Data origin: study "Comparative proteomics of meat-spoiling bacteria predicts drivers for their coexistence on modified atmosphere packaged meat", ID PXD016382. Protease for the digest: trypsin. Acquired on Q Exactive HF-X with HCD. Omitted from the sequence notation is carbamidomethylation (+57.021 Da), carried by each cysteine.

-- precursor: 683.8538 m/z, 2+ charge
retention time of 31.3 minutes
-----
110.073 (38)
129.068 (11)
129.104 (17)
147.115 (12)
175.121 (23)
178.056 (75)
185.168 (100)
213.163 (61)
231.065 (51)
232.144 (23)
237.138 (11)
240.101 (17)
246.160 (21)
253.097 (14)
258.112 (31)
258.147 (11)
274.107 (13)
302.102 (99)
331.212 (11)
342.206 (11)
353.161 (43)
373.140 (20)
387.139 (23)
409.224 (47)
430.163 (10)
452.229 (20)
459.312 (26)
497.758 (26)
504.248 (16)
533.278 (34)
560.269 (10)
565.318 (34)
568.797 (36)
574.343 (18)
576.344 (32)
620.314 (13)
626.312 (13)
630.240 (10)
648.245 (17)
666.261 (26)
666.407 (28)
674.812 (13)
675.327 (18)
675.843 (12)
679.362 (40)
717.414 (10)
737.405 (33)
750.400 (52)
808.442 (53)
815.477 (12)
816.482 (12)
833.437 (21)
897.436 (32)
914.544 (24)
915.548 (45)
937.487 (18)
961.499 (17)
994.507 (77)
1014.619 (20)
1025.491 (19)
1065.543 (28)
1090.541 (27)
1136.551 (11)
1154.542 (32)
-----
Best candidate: IVEQM(ox)ANGVYAR (secure)
Mods: oxidation on M5 | Mass error: +16.1 ppm | Intensity explained: 30% | Bond coverage: 9 of 11 | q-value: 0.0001 | Protein match: Aspartate carbamoyltransferase (pyrB, A0A1D2LD53) | Species: Brochothrix thermosphacta
Peak annotations:
mz,ion
175.121,y1
246.160,y2
409.224,y3
565.318,y5
679.362,y6
750.400,y7
897.436,y8
1025.491,y9
1154.542,y10
213.163,b2
342.206,b3
833.437,y8-CH4SO
961.499,y9-CH4SO
1090.541,y10-CH4SO
185.168,a2
Apparently also in the isolation window: TNHVVVIQEAQK [z=2] - y1 147.115, b3 353.161, b4 452.229, y7 815.477, y8 914.544